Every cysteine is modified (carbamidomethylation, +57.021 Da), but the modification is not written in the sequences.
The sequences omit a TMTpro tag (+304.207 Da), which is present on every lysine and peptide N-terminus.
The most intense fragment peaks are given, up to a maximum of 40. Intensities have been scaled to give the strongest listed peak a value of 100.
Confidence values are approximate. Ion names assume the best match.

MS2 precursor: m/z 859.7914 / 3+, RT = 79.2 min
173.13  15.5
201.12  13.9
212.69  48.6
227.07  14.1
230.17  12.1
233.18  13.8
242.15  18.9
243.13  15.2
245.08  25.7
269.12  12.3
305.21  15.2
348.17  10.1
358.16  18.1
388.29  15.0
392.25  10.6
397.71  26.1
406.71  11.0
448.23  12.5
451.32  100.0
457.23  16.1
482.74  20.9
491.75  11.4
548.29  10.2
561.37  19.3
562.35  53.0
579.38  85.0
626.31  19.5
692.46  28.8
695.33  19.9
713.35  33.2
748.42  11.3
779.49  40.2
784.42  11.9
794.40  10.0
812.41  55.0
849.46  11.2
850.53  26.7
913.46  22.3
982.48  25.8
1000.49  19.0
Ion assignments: 451.32 -> y1 +K; 579.38 -> y2 +Q; 692.46 -> y3 +I; 779.49 -> y4 +S; 850.53 -> y5 +A; 392.25 -> b1 +S; 626.31 -> b3 +SM[Oxidation]; 713.35 -> b4 +S; 812.41 -> b5 +V; 913.46 -> b6 +T; 1000.49 -> b7 +S; 561.37 -> y2-18; 562.35 -> y2-17; 695.33 -> b4-18; 748.42 -> b5-64; 794.40 -> b5-18; 849.46 -> b6-64; 982.48 -> b7-18; 784.42 -> a5; 173.13 -> int VT-28; 201.12 -> int VT; 227.07 -> int ED-18; 242.15 -> int LQ; 243.13 -> int LE; 245.08 -> int ED; 358.16 -> int LED; 305.21 -> whole tag
Match: SSM[Oxidation]SVTSLEDELQASIQK - 0.99
Formula: C96[13C]14H187N23[15N]4O40S
Theoretical neutral mass: 2576.3500 Da
Precursor error: +0.9 ppm
Explained intensity: 77%
Bond coverage: 11 of 17
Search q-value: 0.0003
Protein match: Sidoreflexin (Sfxn1, A0A8I6AC07)
Observed mass: 2576.352 Da
Order not shown by the fragments: S2-M3, L8-Q13

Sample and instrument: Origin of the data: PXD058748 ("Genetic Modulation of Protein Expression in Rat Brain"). Sampled organism(s): Rattus norvegicus. The sample: material: whole brain. For digestion, trypsin was used. Mass spectrometer: Orbitrap Fusion. Fragmentation method: HCD.